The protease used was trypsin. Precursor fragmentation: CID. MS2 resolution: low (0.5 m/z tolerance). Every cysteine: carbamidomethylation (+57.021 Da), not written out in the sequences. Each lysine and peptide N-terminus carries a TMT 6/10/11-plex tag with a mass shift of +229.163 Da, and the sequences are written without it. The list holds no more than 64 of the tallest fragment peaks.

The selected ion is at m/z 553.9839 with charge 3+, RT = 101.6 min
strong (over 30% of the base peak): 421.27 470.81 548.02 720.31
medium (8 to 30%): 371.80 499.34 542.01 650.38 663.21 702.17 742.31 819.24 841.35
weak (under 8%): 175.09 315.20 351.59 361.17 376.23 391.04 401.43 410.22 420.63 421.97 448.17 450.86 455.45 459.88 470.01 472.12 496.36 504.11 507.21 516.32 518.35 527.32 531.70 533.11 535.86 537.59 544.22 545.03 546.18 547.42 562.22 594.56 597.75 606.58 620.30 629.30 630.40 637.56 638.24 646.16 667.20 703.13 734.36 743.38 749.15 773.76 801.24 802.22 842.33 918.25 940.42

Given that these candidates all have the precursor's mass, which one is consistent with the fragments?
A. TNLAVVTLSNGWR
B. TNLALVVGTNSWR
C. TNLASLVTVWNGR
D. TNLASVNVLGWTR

B fits best. b and y ion matches: 4 for A, 15 for B, 3 for C and 3 for D.

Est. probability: 99%
Fragment matches: 361.17 y2, 371.80 b5^2, 410.22 y7^2, 421.27 b6^2, 448.17 y3, 459.88 y8^2, 470.81 b7^2, 499.34 b8^2, 516.32 y9^2, 548.02 precursor-H2O^3, 562.22 y4, 597.75 b10-H2O^2, 629.30 b4, 630.40 b4+i, 650.38 b11^2, 663.21 y5, 702.17 y6-H2O, 720.31 y6, 734.36 b12-H2O^2, 742.31 b5, 819.24 y7, 841.35 b6, 842.33 b6+i, 940.42 b7